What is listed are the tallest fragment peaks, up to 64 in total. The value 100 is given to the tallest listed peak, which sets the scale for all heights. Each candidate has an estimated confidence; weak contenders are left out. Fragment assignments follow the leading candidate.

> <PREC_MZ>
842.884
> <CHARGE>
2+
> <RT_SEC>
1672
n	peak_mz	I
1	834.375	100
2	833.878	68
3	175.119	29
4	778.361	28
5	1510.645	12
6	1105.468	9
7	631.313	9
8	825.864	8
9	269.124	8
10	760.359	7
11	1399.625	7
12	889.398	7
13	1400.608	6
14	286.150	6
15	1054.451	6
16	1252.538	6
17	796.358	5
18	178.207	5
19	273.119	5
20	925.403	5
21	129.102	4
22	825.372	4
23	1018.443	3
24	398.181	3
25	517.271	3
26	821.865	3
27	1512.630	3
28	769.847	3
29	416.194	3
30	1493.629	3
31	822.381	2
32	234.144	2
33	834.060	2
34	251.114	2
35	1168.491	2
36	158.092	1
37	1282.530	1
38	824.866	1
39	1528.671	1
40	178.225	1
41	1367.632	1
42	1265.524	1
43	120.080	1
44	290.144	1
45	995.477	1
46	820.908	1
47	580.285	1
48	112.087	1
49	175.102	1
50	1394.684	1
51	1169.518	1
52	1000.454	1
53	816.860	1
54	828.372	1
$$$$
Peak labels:
112.087: immonium R-NH3
120.080: immonium F
158.092: y1-NH3
175.119: y1
269.124: b2-NH3
273.119: y2-NH3
286.150: b2
290.144: y2
416.194: b3-NH3
517.271: y5
580.285: b4
631.313: y6
760.359: y7
769.847: y13-NH3^2
778.361: y13^2
796.358: b6
833.878: precursor-H2O^2
834.375: precursor-NH3^2
889.398: y8
925.403: b7
1018.443: y9
1054.451: b8
1105.468: y10
1168.491: b9
1252.538: y11
1265.524: b11-NH3
1282.530: b11
1399.625: y12
1400.608: y12 iso1
1493.629: b13-NH3
1510.645: b13
Hits: {"ERFFSEEENGGIDR": "99%"}
PTMs: none; Theoretical neutral mass: 1683.7489 Da; Matched intensity: 87%; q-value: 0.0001; Measured neutral mass: 1683.753 Da; Order taken from the database: none

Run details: Experimental condition: run type: standard; material: synthetic tryptic peptide pool. The instrument was Orbitrap Fusion ETD, and the fragmentation method was HCD. The peptides are synthetic standards.